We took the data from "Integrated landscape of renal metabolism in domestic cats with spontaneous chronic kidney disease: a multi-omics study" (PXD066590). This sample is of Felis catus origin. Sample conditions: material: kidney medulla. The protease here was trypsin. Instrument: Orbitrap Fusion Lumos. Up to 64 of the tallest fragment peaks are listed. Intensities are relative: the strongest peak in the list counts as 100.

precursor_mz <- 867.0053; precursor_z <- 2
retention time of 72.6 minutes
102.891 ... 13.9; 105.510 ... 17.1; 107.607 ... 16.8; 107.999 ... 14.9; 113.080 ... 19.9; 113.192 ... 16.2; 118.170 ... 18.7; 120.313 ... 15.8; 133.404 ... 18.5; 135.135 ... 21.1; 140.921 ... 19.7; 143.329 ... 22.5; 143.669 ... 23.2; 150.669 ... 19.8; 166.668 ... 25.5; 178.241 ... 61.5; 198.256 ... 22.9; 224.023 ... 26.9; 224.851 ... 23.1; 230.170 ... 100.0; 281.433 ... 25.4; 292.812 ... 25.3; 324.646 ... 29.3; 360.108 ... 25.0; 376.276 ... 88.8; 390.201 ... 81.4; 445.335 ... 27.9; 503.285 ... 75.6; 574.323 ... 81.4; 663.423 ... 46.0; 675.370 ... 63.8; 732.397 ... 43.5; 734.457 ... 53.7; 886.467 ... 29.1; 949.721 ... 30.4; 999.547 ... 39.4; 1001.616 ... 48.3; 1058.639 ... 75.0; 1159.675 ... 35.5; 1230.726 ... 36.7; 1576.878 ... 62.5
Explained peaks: 376.276 y1 +K[+229.1629]; 663.423 y4 +STV; 734.457 y5 +A; 1001.616 y8 +PGI; 1058.639 y9 +G; 1159.675 y10 +T; 1230.726 y11 +A; 390.201 b1 +[+229.1629]-C[+57.0215]; 503.285 b2 +L; 574.323 b3 +A; 675.370 b4 +T; 732.397 b5 +G; 886.467 b7 +PG; 999.547 b8 +I; 230.170 whole tag
Candidates:
  [+229.1629]-C[+57.0215]LATGPGIASTVK[+229.1629]	99%
Formula: C70[13C]8H135N17[15N]2O22S | Calculated mass: 1731.9959 Da | Mass error: +0.1 ppm | Intensity explained: 58% | Backbone bonds with an ion: 9 of 12 | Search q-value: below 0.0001 | Source protein: Calponin-homology (CH) domain-containing protein (FLNB, A0ABI7YC43) | Protein positions: 1648-1660 | Measured neutral mass: 1731.996 Da | Order not fixed by the main ion series: P6-G7, S10-V12